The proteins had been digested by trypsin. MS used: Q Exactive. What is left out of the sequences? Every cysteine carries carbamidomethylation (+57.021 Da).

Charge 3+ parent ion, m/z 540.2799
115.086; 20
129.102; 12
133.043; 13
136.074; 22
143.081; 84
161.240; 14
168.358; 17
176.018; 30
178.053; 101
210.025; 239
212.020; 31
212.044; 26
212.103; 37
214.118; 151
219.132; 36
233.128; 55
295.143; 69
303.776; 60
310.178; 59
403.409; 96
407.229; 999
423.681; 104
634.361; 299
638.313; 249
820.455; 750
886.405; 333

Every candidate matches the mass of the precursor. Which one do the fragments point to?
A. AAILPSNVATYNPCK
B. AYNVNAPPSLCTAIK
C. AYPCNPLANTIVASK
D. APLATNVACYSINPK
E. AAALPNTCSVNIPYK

E (AAALPNTCSVNIPYK).

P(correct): 0.99
Assigned peaks: 407.229 y3; 820.455 y7; 886.405 b9; 634.361 y5; 638.313 y11-17^2; 214.118 b3; 143.081 b2; 310.178 y2; 212.103 int(PN); 136.074 imm Y; 115.086 a2; 133.043 imm C(cam); 129.102 y1-18